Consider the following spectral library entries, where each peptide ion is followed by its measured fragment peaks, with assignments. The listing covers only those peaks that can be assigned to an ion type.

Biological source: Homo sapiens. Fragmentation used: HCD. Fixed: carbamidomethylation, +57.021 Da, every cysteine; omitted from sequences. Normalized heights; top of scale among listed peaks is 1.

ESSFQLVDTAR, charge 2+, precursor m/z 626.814
m/z 120.082 intensidad 0.405 (F immonium)
m/z 175.120 intensidad 0.093 (y1)
m/z 189.088 intensidad 0.051 (a2)
m/z 199.072 intensidad 0.103 (b2-H2O)
m/z 207.114 intensidad 0.133 (int SF-CO)
m/z 217.083 intensidad 0.067 (b2)
m/z 235.109 intensidad 0.069 (int SF)
m/z 246.158 intensidad 0.040 (y2)
m/z 276.136 intensidad 0.135 (int FQ)
m/z 286.104 intensidad 0.175 (b3-H2O)
m/z 304.116 intensidad 0.058 (b3)
m/z 347.205 intensidad 0.308 (y3)
m/z 363.168 intensidad 0.096 (int SFQ)
m/z 392.719 intensidad 0.093 (y7-H2O^2)
m/z 433.173 intensidad 0.219 (b4-H2O)
m/z 450.201 intensidad 0.094 (int SSFQ)
m/z 462.233 intensidad 0.680 (y4)
m/z 561.230 intensidad 0.106 (b5-H2O)
m/z 561.303 intensidad 0.877 (y5)
m/z 674.391 intensidad 1.000 (y6)
m/z 784.433 intensidad 0.061 (y7-H2O)
m/z 785.421 intensidad 0.284 (y7-NH3)
m/z 802.444 intensidad 0.585 (y7)
m/z 949.515 intensidad 0.218 (y8)
m/z 1036.543 intensidad 0.237 (y9)
ID confidence: 99%